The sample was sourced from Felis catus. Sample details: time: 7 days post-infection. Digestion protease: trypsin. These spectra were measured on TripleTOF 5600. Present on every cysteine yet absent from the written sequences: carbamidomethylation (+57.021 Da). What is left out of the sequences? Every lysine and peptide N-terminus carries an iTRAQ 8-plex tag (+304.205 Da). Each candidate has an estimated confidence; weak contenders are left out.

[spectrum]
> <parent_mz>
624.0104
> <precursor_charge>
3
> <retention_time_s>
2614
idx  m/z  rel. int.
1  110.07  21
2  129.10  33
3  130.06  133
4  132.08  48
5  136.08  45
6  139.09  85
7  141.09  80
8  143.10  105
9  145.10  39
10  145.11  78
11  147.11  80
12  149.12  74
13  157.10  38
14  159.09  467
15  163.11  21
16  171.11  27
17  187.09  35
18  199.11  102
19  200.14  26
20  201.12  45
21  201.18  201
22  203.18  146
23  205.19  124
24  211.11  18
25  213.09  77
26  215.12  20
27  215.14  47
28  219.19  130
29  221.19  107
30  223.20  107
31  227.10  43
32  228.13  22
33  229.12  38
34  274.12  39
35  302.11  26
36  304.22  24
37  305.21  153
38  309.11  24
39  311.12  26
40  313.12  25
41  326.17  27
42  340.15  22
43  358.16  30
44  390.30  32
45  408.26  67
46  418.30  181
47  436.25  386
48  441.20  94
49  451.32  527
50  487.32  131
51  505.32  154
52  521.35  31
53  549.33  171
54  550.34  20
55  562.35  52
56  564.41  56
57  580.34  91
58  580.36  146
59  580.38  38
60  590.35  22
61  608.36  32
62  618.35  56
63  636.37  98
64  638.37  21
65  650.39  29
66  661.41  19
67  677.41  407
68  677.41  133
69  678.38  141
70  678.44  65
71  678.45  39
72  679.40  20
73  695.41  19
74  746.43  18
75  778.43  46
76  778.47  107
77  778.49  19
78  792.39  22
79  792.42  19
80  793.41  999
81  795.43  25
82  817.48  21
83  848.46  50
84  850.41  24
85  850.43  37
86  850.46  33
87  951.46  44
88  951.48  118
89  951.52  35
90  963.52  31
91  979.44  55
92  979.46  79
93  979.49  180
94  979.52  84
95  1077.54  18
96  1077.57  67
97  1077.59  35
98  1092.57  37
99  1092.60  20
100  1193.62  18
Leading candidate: MLEDWITPEK, 99%
PTMs: only the fixed ones
Intensity explained: 45%
Bonds covered: 9 of 9
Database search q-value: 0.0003
Observed mass: 1869.009 Da
Residues the ladder does not order: none
Peak assignments: 793.41 b4, 451.32 y1, 159.09 Imm-W, 436.25 b1, 979.49 b5, 549.33 b2, 580.36 y2, 678.38 b3, 677.41 y3, 778.47 y4, 199.11 internal TP, 408.26 a1, 562.35 y2-H2O, 215.14 internal IT, 227.10 internal PE, 274.12 internal DW-CO, 1092.57 b6, 521.35 a2, 358.16 internal LED, 650.39 a3, 171.11 internal TP-CO, 302.11 internal DW, 340.15 internal LED-H2O, 1193.62 b7